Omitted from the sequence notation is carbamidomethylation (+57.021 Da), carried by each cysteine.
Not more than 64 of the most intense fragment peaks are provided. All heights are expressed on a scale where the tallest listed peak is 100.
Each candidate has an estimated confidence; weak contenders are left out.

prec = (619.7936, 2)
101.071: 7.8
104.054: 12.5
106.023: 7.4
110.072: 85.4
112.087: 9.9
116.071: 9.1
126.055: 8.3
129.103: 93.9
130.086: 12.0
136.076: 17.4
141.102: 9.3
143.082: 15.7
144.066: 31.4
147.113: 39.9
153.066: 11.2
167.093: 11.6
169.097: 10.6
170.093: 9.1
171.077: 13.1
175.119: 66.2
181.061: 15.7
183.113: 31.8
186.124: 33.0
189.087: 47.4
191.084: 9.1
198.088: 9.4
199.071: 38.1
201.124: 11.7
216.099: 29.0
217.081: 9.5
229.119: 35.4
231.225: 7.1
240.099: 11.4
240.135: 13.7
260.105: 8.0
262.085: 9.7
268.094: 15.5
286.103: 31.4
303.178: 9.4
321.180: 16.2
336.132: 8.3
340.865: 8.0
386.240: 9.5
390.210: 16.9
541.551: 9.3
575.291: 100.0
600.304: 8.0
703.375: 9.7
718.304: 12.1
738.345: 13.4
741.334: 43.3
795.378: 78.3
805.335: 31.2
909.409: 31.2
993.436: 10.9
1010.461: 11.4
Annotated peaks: y1 +R 175.119; y2 +Q 303.178; y3 +S 390.210; y5 +GQ 575.291; y6 +Y 738.345; y7 +G 795.378; y8 +N 909.409; y9 +T 1010.461; b2 +LD 229.119; y9-NH3 993.436; a2 201.124; imm. Q 101.071; imm. R-NH3 112.087; imm. Y 136.076
Match: LDTNGYGQSQR
Estimated probability: 99%
Close rivals: none found
Mods: none; Elemental formula: C50H79N17O20; Calculated monoisotopic mass: 1237.5687 Da; Share of listed intensity explained: 33%; Bond coverage: 8 of 10; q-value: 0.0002; Protein's organism: Neurospora crassa; Order taken from the database: L1-D2, G7-Q8

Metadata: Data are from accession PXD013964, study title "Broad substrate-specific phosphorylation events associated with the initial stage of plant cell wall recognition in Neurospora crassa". Sample origin: Neurospora crassa. Experimental condition: strain: FGSC 2489; genotype: wild type; medium: Vogel's salts, pre-grown on 2% sucrose; treatment: D-galacturonic acid + L-rhamnose; dose: 1 mM each; time: 2 minute. Proteolysis was carried out with trypsin. For these measurements the instrument was Q Exactive.